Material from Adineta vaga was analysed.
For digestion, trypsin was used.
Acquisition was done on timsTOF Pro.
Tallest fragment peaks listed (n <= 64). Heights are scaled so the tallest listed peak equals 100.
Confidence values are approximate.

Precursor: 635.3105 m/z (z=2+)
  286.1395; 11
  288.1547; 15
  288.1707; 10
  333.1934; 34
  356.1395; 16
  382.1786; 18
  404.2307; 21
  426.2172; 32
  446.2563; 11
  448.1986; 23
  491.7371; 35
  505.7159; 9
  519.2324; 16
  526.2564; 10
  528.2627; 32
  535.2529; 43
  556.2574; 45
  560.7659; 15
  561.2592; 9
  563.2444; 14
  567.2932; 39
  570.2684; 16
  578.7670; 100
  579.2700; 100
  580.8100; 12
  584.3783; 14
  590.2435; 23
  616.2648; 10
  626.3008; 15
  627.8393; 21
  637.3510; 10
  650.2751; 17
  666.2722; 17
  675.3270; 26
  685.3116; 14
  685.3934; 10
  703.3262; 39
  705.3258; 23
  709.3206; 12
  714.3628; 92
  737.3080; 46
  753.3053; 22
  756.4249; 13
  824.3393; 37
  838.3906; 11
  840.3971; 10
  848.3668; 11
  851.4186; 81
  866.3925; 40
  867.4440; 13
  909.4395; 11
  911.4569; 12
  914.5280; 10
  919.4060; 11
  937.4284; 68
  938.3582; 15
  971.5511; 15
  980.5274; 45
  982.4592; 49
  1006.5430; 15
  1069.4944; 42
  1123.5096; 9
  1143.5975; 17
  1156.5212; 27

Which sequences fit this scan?
1. LSSMHFYAWK: very high, 99%

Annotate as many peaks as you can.
y9++ 578.77, y9++ isotope 579.27, y5+ 714.36, y6+ 851.42, b8+ 937.43, y7+ 982.46, b5+ 556.26, y8++ 535.25, y8+ 1069.49, b7+ 866.39, b6+ 703.33, y4+ 567.29, y7++ 491.74, y2+ 333.19, y6++ 426.22, a5+ 528.26, y9+ 1156.52, a6+ 675.33, int. HFY 448.20, y3+ 404.23, int. FYA 382.18, int. SMH 356.14, parent-H2O++ 626.30, b3+ 288.15, b6-H2O+ 685.31, b8-H2O+ 919.41, a7+ 838.39, b9+ 1123.51

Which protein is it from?
Ribonucleoside-diphosphate reductase (XAT740_LOCUS43968, A0A815Y4A3, Adineta ricciae), residues 753 to 762; it is shared, with other genes numbering 7.

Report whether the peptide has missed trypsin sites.
Missed cleavages: none.

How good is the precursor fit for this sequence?
The m/z should be 635.3079 in theory, so the error is +4.1 ppm.

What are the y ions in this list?
y2, y3, y4, y5, y6, y7, y8 and y9.